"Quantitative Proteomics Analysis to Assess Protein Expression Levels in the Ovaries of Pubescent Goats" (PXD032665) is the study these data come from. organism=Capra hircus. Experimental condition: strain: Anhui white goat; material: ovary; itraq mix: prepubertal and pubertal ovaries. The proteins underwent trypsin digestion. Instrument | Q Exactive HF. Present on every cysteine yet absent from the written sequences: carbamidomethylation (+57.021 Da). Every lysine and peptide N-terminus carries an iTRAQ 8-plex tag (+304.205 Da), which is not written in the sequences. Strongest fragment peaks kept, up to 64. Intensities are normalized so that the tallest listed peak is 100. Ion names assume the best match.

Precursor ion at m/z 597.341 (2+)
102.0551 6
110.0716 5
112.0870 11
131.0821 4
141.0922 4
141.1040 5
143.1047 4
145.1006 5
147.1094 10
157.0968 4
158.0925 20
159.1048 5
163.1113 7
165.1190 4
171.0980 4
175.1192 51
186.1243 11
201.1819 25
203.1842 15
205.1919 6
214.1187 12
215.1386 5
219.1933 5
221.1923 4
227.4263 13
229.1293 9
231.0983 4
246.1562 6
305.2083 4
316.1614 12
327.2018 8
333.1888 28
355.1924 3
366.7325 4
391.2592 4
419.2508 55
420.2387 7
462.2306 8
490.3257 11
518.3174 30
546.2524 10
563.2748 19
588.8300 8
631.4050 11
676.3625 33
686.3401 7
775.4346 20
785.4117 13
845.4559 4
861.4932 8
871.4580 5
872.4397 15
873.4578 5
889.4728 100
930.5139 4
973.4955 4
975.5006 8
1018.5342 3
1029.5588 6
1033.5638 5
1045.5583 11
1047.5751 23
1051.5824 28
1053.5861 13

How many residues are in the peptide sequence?
Length: 8 residues.

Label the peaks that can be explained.
419.25 -> b1 | 175.12 -> y1 | 676.36 -> y6 | 518.32 -> b2 | 333.19 -> y3 | 775.43 -> y7 | 158.09 -> y1-NH3 | 563.27 -> y5 | 316.16 -> y3-NH3 | 631.41 -> b3 | 112.09 -> imm. R-NH3 | 490.33 -> a2 | 546.25 -> y5-NH3 | 229.13 -> y2-NH3 | 462.23 -> y4 | 588.83 -> precursor-NH3²⁺ | 861.49 -> b5 | 102.06 -> imm. E | 246.16 -> y2 | 215.14 -> internal-LT | 391.26 -> a1 | 930.51 -> b6-H2O | 231.10 -> internal-TE

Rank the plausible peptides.
NVLTESAR
Conf.: firm, 99%
Other possibilities: n/a

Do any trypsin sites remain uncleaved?
None were missed.

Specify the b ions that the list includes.
b1, b2, b3 and b5.

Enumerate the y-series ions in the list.
y1, y2, y3, y4, y5, y6 and y7.